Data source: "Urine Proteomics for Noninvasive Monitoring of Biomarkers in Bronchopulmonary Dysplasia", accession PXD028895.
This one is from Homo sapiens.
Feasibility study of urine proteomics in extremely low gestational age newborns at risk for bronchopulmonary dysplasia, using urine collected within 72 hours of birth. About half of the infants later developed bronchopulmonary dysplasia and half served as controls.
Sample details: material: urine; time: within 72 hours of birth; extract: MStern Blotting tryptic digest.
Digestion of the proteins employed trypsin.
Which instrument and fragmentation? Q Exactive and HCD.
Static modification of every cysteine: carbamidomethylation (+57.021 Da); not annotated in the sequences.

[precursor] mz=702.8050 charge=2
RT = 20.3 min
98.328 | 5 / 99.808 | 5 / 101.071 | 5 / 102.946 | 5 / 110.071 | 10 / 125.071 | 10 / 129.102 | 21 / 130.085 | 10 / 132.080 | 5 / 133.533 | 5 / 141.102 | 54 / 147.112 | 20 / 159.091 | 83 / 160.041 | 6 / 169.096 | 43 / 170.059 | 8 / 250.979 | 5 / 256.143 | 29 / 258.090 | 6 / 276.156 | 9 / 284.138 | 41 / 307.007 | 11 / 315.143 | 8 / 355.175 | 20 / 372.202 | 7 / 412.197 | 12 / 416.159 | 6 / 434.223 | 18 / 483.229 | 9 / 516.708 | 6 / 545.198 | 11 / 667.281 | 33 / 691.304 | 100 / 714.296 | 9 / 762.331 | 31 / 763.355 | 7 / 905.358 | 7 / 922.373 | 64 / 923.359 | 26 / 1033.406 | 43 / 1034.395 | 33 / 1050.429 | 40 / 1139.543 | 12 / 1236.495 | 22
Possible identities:
#1 APWQCAPCSAEK (confidence 0.99)
PTMs: only the fixed ones | Monoisotopic mass: 1403.5962 Da | Backbone bonds with an ion: 9 of 11 | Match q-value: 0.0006 | Protein: Insulin-like growth factor-binding protein 1 (IGFBP1, P08833) | Organism: Homo sapiens | Termini: one end was not made by the enzyme | Order not shown by the fragments: P7-C8, S9-A10
Peaks accounted for: Imm-Q at 101.071 | y1-18 at 129.102 | y1-17 at 130.085 | a2 at 141.102 | y1 at 147.112 | Imm-W at 159.091 | b2 at 169.096 | int. PW-28 at 256.143 | int. PC at 258.090 | y2 at 276.156 | int. PW at 284.138 | int. WQ at 315.143 | b3 at 355.175 | int. PWQ at 412.197 | int. APCS at 416.159 | y4 at 434.223 | b4 at 483.229 | y9-18^2 at 516.708 | int. PCSAE at 545.198 | y11^2 at 667.281 | y6 at 691.304 | b6 at 714.296 | y7 at 762.331 | y8-17 at 905.358 | y8 at 922.373 | y9-17 at 1033.406 | y9 at 1050.429 | y10 at 1236.495